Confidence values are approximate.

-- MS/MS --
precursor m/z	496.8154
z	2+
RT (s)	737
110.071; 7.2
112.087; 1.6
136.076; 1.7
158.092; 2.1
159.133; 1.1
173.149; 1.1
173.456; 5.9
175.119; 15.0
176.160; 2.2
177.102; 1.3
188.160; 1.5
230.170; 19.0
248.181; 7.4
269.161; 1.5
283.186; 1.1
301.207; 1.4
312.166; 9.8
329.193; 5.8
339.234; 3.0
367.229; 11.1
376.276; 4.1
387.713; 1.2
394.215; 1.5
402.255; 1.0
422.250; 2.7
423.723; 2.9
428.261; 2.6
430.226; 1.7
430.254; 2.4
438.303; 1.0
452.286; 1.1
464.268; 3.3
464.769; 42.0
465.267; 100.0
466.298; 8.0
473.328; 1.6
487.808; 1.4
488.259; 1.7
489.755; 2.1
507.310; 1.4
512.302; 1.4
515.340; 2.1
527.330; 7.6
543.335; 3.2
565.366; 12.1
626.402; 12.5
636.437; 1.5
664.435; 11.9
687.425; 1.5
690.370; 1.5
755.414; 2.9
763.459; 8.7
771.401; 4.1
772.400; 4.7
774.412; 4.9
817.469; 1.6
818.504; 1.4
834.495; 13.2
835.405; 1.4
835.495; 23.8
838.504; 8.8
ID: [TMT6plex]-HVVVPGR (0.99)
Mods: a TMT 6/10/11-plex tag on the N-terminus; Formula: C42[13C]4H78N13[15N]O10; Error: +3.3 ppm; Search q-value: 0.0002; Protein's organism: Homo sapiens
Assignments:
immonium H 110.071
immonium R-NH3 112.087
y1-NH3+ 158.092
y1+ 175.119
tag ion 230.170
y3-NH3+ 312.166
y3+ 329.193
a1+ 339.234
b1+ 367.229
y4+ 428.261
a2+ 438.303
b2+ 466.298
parent-H2O++ 487.808
y5+ 527.330
b3+ 565.366
y6+ 626.402
a4+ 636.437
b4+ 664.435
b6+ 818.504

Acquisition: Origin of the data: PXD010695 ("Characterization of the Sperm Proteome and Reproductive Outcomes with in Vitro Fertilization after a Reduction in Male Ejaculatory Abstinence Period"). Origin (species): Homo sapiens. Conditions of this sample: material: sperm from semen; clinical group: normal. The enzyme used for digestion was trypsin. Setup: Orbitrap Fusion, HCD.